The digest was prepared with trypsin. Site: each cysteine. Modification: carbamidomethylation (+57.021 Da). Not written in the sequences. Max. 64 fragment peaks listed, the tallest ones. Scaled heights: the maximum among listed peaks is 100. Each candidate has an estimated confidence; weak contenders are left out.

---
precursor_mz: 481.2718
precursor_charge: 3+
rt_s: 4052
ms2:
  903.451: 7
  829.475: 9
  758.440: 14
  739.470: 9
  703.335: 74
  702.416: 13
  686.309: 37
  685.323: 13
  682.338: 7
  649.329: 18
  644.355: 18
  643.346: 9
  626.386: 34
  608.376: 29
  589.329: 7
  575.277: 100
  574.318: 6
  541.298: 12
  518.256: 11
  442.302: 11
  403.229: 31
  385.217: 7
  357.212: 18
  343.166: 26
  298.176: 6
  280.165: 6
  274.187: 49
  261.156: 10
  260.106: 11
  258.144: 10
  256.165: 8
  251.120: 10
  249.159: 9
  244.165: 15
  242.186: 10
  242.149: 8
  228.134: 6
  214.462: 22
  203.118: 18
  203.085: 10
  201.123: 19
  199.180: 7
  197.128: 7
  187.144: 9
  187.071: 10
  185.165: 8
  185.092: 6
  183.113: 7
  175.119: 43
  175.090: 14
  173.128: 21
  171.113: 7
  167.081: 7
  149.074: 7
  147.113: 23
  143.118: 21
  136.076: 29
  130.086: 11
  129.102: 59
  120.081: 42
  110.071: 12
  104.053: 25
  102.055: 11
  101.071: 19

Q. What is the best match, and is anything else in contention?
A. IKVTPSIQGDEVR
Confidence in the match: 0.99

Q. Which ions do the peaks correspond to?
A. 175.119 = y(1), 274.187 = y(2), 403.229 = y(3), 518.256 = y(4), 575.277 = y(5), 703.335 = y(6), 903.451 = y(8), 242.186 = b(2), 442.302 = b(4), 626.386 = b(6), 739.470 = b(7), 385.217 = y(3)-H2O, 251.120 = y(4)-NH3²⁺, 685.323 = y(6)-H2O, 686.309 = y(6)-NH3, 343.166 = y(6)-H2O²⁺, 608.376 = b(6)-H2O, 167.081 = internal-PS-H2O, 173.128 = internal-VT-CO, 183.113 = internal-VT-H2O, 185.092 = internal-PS, 201.123 = internal-VT, 242.149 = internal-IQ, 280.165 = internal-VTP-H2O, 298.176 = internal-VTP, 101.071 = imm Q, 102.055 = imm E